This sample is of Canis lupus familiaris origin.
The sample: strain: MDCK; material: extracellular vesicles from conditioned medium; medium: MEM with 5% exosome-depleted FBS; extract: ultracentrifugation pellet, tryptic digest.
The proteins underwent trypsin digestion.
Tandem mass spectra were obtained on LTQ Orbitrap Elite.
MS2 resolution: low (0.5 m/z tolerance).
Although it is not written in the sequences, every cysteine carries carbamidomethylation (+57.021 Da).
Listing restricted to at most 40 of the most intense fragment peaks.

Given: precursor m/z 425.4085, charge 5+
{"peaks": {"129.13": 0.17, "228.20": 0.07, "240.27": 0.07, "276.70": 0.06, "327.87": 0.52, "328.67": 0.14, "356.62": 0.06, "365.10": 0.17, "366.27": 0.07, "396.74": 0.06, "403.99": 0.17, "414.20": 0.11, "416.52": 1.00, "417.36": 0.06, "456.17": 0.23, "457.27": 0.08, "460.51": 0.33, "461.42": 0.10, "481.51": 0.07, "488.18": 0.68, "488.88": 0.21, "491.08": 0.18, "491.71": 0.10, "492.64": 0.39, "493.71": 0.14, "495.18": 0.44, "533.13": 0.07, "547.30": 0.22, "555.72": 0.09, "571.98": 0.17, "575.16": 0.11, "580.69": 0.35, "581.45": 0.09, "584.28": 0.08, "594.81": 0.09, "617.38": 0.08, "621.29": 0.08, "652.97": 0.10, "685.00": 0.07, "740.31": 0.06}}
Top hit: unknown
Neutral mass: 2122.006 Da